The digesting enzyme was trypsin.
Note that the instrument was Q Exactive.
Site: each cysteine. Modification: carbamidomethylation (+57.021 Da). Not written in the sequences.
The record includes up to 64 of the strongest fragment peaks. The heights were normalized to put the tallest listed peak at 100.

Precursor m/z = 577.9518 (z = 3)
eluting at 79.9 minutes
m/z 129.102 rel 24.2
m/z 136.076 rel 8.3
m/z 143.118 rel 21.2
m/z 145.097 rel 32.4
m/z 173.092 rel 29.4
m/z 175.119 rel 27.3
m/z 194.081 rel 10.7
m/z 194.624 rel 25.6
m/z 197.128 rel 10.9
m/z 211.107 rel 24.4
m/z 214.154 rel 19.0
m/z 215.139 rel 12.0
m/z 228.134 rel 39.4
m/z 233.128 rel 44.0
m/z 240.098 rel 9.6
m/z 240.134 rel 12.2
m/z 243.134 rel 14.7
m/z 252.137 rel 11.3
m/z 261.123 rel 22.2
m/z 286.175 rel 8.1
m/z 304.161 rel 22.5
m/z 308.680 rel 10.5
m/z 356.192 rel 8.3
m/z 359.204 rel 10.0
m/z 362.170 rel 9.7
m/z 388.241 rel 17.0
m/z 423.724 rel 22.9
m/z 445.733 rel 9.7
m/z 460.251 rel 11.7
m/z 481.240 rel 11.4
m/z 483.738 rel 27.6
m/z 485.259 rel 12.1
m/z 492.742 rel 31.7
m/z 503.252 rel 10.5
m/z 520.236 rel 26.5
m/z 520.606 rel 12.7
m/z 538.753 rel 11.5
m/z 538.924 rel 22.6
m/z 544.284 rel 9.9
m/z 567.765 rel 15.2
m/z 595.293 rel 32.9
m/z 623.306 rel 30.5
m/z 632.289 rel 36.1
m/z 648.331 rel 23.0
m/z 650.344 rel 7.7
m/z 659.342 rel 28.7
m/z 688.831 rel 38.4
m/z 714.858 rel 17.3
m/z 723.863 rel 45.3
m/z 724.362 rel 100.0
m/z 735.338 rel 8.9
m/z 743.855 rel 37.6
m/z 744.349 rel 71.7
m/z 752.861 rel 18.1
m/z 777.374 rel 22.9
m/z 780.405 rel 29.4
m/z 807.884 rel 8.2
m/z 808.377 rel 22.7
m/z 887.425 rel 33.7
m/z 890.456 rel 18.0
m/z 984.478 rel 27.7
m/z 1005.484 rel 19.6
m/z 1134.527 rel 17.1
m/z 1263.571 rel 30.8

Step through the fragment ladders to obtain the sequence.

At charge 3+, a precursor m/z of 577.9518 gives a neutral mass of 1730.834 Da.

Series: y; read from: C-terminus; start: water plus a proton (19.018):
y1 175.119: +156.101 = R
y2 304.161: +129.042 = E
y4 520.236: +216.075 = tentatively D + T, or E + S, order unknown
y5 648.331: +128.095 = K
y6 777.374: +129.043 = E
y7 890.456: +113.082 = L/I
y8 1005.484: +115.028 = D
y9 1134.527: +129.043 = E
y10 1263.571: +129.044 = E
From the last y ion up to MH+: 468.27 = an unassigned stretch

We read the b series from the N-terminus, starting from a proton (1.007):
b2 228.134: +227.127 = tentatively A + R, or L/I + N, or Q + V, order unknown
b3 356.192: +128.058 = Q

Given the precursor mass, the b ion at 356.192 and the y ion at 1263.571 break bonds that are 113.09 apart: L/I

From these steps alone: <227.127>QLEEDLEK<216.075>ER. I and L are not distinguished.

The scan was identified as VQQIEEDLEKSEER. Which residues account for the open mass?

- VQ: calculated 227.127, observed 227.127
- SE: calculated 216.075, observed 216.075
Calculated mass 1730.832 Da; observed 1730.834 Da.

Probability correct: 0.99
Peak identities: 744.349: y12-NH3(2+), 228.134: b2, 688.831: y11(2+), 743.855: y12-H2O(2+), 632.289: y10(2+), 1263.571: y10, 175.119: y1, 520.236: y4, 211.107: b2-NH3, 648.331: y5, 777.374: y6, 808.377: y13-NH3(2+), 304.161: y2, 1005.484: y8, 752.861: y12(2+), 890.456: y7, 1134.527: y9, 567.765: y9(2+), 445.733: y7(2+), 356.192: b3, 807.884: y13-H2O(2+)